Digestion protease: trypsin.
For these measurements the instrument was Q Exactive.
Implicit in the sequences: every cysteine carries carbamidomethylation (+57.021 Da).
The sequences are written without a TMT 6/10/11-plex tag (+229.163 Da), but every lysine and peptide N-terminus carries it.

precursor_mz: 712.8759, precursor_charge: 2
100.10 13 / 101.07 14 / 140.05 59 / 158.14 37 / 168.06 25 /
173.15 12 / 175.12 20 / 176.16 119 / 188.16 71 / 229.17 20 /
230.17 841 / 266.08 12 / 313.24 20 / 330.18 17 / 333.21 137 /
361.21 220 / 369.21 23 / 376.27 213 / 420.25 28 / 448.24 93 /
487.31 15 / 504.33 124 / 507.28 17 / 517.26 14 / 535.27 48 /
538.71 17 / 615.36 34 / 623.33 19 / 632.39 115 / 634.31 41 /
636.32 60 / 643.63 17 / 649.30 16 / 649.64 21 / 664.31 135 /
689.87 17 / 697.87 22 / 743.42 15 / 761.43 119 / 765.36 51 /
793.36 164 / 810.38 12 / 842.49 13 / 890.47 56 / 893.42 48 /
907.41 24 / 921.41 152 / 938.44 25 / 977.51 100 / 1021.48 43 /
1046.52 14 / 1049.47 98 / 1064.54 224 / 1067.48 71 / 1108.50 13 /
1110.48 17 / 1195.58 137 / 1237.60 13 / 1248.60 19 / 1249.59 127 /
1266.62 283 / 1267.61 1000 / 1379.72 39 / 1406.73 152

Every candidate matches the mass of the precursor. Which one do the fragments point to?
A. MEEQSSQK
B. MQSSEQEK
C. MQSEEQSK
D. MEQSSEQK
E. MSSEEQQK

Which one? E, MSSEEQQK. Matching b and y ions: 6 for A, 4 for B, 4 for C, 6 for D and 14 for E.

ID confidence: near certain, 99%
Marked peaks: 230.17 is whole tag | 1064.54 is y7 | 361.21 is b1 | 376.27 is y1 | 793.36 is b5 | 921.41 is b6 | 333.21 is a1 | 664.31 is b4 | 504.33 is y2 | 761.43 is y4 | 632.39 is y3 | 977.51 is y6 | 1049.47 is b7 | 448.24 is b2 | 636.32 is a4 | 890.47 is y5 | 765.36 is a5 | 535.27 is b3 | 893.42 is a6 | 1021.48 is a7 | 615.36 is y3-NH3 | 420.25 is a2 | 507.28 is a3 | 743.42 is y4-H2O | 487.31 is y2-NH3 | 517.26 is b3-H2O | 1046.52 is y7-H2O | 101.07 is immonium Q